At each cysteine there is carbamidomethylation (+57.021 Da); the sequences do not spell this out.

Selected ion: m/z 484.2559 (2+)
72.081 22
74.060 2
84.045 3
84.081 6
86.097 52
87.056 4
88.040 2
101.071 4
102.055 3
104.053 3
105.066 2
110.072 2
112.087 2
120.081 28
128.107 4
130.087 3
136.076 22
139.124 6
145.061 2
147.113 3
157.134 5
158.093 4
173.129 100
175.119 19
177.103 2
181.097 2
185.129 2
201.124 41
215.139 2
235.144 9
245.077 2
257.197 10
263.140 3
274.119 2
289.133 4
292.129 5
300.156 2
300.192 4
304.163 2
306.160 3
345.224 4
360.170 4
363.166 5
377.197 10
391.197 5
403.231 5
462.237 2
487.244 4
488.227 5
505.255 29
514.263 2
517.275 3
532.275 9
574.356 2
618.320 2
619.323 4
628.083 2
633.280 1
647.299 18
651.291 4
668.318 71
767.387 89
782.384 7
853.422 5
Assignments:
y1 175.119
y2 306.160
y3 377.197
y4 505.255
y5 668.318
y6 767.387
b2 201.124
b3 300.192
y1-NH3 158.093
y2-NH3 289.133
y3-NH3 360.170
y4-H2O 487.244
y4-NH3 488.227
y5-NH3 651.291
a2 173.129
internal VY-CO 235.144
internal VY 263.140
internal YQ 292.129
internal YQA 363.166
internal VYQ 391.197
internal VYQA 462.237
imm. V 72.081
imm. Q-NH3 84.045
imm. L/I 86.097
imm. Q 101.071
imm. M 104.053
imm. R-NH3 112.087
imm. Y 136.076
Leading candidate: SIVYQAMR
Confidence: 99%
Close rivals: n/a
Chemical formula: C42H70N12O12S
Mass error: +1.6 ppm
Share of listed intensity explained: 77%
Bonds covered: 6 of 7
Precursor neutral mass: 966.497 Da
Order not fixed by the main ion series: S1-I2

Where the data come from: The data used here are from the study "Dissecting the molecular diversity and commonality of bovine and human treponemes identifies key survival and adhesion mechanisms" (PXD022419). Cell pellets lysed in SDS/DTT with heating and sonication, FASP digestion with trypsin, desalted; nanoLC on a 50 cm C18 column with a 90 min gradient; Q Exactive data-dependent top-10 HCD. Conditions of this sample: organism: Treponema phagedenis; material: cell pellet. Protein digestion was performed with trypsin. Instrument for these spectra: Q Exactive.